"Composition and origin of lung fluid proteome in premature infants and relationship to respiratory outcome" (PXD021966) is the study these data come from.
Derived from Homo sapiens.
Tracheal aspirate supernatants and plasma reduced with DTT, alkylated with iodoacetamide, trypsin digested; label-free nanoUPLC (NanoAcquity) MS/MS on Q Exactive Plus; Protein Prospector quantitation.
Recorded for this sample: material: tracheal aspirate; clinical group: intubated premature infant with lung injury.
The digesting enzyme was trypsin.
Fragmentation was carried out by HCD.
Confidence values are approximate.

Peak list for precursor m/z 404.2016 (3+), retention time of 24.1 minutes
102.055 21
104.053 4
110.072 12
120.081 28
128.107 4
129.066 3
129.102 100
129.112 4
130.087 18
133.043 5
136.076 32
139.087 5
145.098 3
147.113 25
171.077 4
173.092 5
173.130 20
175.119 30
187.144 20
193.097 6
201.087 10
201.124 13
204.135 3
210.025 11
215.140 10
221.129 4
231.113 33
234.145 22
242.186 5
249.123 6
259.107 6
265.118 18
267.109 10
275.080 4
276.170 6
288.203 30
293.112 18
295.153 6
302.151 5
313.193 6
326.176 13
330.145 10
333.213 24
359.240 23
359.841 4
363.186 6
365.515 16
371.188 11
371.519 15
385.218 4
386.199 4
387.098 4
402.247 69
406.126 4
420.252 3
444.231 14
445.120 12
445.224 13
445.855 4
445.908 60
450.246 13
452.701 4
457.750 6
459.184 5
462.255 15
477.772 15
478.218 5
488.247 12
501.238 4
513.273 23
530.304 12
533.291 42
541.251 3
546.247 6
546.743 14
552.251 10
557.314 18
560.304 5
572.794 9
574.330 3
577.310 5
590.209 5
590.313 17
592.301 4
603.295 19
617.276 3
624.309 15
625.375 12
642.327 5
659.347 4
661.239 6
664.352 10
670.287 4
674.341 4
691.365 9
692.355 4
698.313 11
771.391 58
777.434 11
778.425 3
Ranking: {"KFEM[+15.9949]EQNLR": "firm"}
Formula: C51H83N15O17S
Monoisotopic mass: 1209.5812 Da
Precursor mass error: +1.5 ppm
Explained intensity: 20%
Backbone bonds with an ion: 6 of 8
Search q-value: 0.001
Protein's organism: Homo sapiens
Specificity: one end was not made by the enzyme
Matched peaks:
mz,ion
102.055,imm. E
104.053,imm. M
120.081,imm. F
129.112,imm. R
175.119,y1
276.170,b2
288.203,y2
385.218,y3-NH3
402.247,y3
488.247,b4-CH4SO
513.273,y4-NH3
530.304,y4
552.251,b4
642.327,y5-NH3
659.347,y5